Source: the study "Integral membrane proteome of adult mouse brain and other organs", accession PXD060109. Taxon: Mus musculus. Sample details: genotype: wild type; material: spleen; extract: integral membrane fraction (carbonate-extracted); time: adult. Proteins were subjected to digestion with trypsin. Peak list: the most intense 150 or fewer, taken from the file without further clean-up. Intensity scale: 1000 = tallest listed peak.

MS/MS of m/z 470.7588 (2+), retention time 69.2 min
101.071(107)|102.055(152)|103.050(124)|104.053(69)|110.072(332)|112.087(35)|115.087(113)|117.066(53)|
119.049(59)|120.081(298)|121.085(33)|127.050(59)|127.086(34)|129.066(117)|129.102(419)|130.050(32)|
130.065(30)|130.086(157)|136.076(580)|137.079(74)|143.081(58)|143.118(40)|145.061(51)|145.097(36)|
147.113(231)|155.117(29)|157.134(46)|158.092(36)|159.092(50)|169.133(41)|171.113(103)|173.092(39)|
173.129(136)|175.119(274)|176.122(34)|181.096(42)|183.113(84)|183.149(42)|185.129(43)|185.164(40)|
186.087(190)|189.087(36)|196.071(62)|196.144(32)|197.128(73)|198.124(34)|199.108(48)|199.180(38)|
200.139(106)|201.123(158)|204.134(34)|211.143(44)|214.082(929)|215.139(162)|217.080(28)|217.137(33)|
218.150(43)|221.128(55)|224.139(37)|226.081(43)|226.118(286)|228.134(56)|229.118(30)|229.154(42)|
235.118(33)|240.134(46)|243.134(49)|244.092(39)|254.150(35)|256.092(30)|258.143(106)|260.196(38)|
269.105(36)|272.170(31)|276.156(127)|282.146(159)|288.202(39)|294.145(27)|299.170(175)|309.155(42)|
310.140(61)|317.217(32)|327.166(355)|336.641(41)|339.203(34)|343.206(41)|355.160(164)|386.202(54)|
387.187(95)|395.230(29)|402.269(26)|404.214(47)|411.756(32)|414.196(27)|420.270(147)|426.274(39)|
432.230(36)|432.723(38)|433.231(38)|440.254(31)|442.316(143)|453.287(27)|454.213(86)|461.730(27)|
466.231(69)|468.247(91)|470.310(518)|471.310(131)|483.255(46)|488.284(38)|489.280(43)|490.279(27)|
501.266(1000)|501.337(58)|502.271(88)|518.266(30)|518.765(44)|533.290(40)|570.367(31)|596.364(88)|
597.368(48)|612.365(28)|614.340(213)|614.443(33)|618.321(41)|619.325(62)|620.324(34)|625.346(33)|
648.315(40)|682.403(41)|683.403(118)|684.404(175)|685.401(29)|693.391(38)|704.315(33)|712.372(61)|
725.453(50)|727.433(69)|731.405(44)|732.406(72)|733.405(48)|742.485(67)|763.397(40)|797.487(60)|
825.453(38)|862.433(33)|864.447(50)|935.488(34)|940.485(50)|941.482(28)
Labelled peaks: 101.071 imm Q, 102.055 imm E, 129.102 y1-H2O, 130.086 y1-NH3, 147.113 y1, 186.087 a2, 196.071 b2-H2O, 214.082 b2, 258.143 y2-H2O, 276.156 y2, 299.170 a3, 309.155 b3-H2O, 310.140 b3-NH3, 327.166 b3, 339.203 internal LPQ, 355.160 internal PQE, 386.202 y3-H2O, 387.187 y3-NH3, 404.214 y3, 440.254 b4, 468.247 internal LPQE, 483.255 y4-H2O, 501.266 y4, 502.271 y4 iso1, 727.433 y6
Sequences that fit:
1. (fo)-GQLLPQEK	85%
Calculated monoisotopic mass: 939.5025 Da | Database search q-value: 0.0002 | Protein match: Immunoglobulin heavy constant mu (Ighm, P01872) | Species: Mus musculus | Observed mass: 939.503 Da